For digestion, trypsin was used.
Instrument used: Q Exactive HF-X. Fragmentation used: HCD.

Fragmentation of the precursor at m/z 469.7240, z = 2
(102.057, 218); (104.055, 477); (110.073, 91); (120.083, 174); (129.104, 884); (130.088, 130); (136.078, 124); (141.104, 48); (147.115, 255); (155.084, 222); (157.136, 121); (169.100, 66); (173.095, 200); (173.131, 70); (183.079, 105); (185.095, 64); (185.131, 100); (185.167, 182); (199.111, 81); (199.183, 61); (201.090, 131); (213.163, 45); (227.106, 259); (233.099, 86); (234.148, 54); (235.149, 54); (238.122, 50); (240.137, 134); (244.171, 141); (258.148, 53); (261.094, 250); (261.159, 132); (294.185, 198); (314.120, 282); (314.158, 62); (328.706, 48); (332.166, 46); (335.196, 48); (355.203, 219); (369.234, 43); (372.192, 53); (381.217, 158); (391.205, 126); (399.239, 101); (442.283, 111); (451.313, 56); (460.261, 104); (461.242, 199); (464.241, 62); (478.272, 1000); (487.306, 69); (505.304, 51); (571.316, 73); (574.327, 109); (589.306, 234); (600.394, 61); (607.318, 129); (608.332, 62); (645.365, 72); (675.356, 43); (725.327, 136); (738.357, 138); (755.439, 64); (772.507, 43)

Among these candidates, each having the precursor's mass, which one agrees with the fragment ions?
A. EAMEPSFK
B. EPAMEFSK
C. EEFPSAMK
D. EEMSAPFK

A
Matches among the b and y ions: 7 for A, 4 for B, 1 for C and 2 for D.

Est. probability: 99%
Explained peaks: 102.057 [a1]; 104.055 [imm. M]; 120.083 [imm. F]; 129.104 [y1-H2O]; 130.088 [y1-NH3]; 147.115 [y1]; 173.095 [a2]; 183.079 [b2-H2O]; 185.095 [PS internal]; 199.111 [EP-CO internal]; 201.090 [b2]; 227.106 [EP internal]; 233.099 [ME-CO internal]; 261.094 [ME internal]; 294.185 [y2]; 314.120 [b3-H2O]; 332.166 [PSF internal]; 381.217 [y3]; 460.261 [y4-H2O]; 461.242 [y4-NH3]; 478.272 [y4]; 589.306 [y5-H2O]; 607.318 [y5]; 738.357 [y6]